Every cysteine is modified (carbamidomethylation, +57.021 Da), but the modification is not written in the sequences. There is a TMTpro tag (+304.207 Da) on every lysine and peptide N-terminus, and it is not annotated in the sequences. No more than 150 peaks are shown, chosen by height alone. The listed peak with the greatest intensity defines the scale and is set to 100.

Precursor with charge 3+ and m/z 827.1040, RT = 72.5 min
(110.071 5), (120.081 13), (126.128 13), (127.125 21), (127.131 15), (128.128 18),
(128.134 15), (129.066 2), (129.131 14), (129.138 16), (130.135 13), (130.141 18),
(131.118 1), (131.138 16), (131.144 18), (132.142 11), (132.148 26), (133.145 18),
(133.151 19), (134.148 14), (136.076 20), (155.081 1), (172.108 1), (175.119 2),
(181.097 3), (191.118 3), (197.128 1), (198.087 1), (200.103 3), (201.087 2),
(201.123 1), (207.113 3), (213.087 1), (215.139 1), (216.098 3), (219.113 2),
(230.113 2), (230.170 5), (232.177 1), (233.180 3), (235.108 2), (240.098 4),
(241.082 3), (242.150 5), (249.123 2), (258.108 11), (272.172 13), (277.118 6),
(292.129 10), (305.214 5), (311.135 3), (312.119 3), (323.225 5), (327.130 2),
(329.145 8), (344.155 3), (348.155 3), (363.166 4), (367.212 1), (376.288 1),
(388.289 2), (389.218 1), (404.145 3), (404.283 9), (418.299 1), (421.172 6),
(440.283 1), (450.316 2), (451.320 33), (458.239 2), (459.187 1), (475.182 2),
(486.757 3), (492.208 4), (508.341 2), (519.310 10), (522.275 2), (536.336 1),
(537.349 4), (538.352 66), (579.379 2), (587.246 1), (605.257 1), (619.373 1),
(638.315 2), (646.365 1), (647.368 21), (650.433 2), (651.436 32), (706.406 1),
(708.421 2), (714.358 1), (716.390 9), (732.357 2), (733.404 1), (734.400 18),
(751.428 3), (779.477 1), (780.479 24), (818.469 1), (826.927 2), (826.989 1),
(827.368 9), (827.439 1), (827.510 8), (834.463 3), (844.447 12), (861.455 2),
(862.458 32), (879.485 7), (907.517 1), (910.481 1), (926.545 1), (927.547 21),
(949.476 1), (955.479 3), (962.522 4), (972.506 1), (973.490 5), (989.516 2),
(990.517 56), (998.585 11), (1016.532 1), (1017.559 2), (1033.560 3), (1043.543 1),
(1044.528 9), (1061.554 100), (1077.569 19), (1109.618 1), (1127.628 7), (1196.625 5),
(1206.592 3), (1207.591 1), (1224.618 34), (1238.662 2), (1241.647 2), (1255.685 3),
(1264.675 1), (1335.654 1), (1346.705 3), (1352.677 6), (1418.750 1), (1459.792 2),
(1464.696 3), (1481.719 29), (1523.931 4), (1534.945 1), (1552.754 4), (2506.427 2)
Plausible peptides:
  VDQSQQAYQEAFEISK | secure
PTMs: only the fixed ones
Elemental formula: C97[13C]14H173N23[15N]4O36
Theoretical neutral mass: 2478.2888 Da
Precursor mass error: +0.6 ppm
Explained intensity: 84%
Species: Rattus norvegicus
Observed mass: 2478.290 Da
Peptide ends: one end was not made by the enzyme
Peaks accounted for:
y1	451.320
y2	538.352
y3	651.436
y4	780.479
y5	927.547
y6	998.585
y7	1127.628
y8	1255.685
y9	1418.750
b1	404.283
b2	519.310
b3	647.368
b4	734.400
b5	862.458
b6	990.517
b7	1061.554
b8	1224.618
b9	1352.677
b10	1481.719
b11	1552.754
y7-H2O	1109.618
y8-NH3	1238.662
b4-H2O	716.390
b5-H2O	844.447
b6-H2O	972.506
b6-NH3	973.490
b7-H2O	1043.543
b7-NH3	1044.528
b9-NH3	1335.654
b10-NH3	1464.696
a1	376.288
a3	619.373
a4	706.406
a5	834.463
a6	962.522
a7	1033.560
a8	1196.625
int. QA-CO	172.108
int. AF-CO	191.118
int. QS-H2O	198.087
int. QA	200.103
int. EA	201.087
int. IS	201.123
int. AY-CO	207.113
int. QS	216.098
int. AF	219.113
int. QE-CO	230.113
int. AY	235.108
int. QE-H2O	240.098
int. FE-CO	249.123
int. QE	258.108
int. FE	277.118
int. YQ	292.129
int. QEA-H2O	311.135
int. QEA	329.145
int. QSQ	344.155
int. EAF	348.155
int. QAY	363.166
int. YQE	421.172
int. DQSQ	459.187
int. AYQE	492.208
Imm-F	120.081
Imm-Y	136.076
whole tag	305.214
reporter	126.128
reporter	127.125
reporter	127.131
reporter	128.128
reporter	128.134
reporter	129.131
reporter	129.138
reporter	130.135
reporter	130.141
reporter	131.138
reporter	131.144
reporter	132.142
reporter	132.148
reporter	133.145
reporter	133.151
reporter	134.148

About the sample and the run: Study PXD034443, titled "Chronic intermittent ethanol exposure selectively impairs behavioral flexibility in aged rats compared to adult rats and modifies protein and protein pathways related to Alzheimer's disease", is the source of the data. In terms of species, the sample is from Rattus norvegicus. The sample: material: hippocampus; time: young adult (8 weeks old at start); tmt mix: ethanol gavage and water gavage rats; fraction: 20. The peptides result from digestion with trypsin. The instrument was Q Exactive HF.